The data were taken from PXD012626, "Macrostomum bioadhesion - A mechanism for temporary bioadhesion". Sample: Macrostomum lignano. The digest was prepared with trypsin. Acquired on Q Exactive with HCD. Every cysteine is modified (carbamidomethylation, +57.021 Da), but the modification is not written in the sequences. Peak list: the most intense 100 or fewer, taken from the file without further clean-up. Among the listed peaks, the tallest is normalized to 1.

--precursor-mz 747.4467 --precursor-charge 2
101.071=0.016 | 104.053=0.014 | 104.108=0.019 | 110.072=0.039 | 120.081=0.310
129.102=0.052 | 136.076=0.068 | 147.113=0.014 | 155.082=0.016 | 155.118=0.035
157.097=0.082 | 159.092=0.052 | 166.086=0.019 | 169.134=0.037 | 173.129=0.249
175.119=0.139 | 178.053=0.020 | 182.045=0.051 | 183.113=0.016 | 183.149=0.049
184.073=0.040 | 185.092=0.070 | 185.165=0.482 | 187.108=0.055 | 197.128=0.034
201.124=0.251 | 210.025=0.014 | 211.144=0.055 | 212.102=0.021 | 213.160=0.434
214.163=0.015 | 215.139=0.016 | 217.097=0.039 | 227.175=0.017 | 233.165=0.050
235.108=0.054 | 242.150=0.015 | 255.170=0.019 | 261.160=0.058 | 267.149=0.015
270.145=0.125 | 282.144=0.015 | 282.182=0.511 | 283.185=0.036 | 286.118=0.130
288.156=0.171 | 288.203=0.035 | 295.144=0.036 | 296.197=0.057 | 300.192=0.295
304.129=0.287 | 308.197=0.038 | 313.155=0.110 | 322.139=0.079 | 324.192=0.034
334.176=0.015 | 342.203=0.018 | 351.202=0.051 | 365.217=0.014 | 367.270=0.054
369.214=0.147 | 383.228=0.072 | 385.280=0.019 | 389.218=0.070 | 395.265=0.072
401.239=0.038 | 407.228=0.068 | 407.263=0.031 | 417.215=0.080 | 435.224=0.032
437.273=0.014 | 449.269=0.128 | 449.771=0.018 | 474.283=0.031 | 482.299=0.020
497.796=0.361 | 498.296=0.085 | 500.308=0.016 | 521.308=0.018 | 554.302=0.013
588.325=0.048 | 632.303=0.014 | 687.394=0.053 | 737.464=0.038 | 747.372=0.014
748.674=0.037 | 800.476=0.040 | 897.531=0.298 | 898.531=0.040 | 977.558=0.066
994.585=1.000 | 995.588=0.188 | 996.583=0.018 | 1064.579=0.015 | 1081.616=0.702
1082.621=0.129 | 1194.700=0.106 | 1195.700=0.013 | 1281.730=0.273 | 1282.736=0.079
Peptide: VLSISPPLVNWLR - 99%
Modifications: none; Calculated monoisotopic mass: 1492.8766 Da; Mass error: +1.5 ppm; Explained intensity: 72%; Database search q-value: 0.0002; Order not shown by the fragments: V1-L2
Assigned peaks: 157.097 is internal SP-CO; 159.092 is Imm-W; 173.129 is internal LS-CO; 175.119 is y1; 183.113 is internal LS-H2O; 183.149 is internal PL-CO; 185.092 is internal SP; 185.165 is a2; 201.124 is internal LS; 211.144 is internal PL; 213.160 is b2; 214.163 is b2 13C; 270.145 is internal SIS-H2O; 282.144 is internal SPP; 282.182 is b3-H2O; 283.185 is b3-H2O 13C; 288.156 is internal SIS; 288.203 is y2; 300.192 is b3; 308.197 is internal PPL; 395.265 is b4-H2O; 401.239 is internal LSIS; 407.263 is internal PPLV; 449.269 is y7^2; 449.771 is y7^2 13C; 474.283 is y3; 482.299 is b5-H2O; 497.796 is y8^2; 498.296 is y8^2 13C; 500.308 is b5; 521.308 is internal PPLVN; 588.325 is y4; 687.394 is y5; 800.476 is y6; 897.531 is y7; 898.531 is y7 13C; 977.558 is y8-NH3; 994.585 is y8; 995.588 is y8 13C; 996.583 is y8 13C2; 1081.616 is y9; 1082.621 is y9 13C; 1194.700 is y10; 1195.700 is y10 13C; 1281.730 is y11; 1282.736 is y11 13C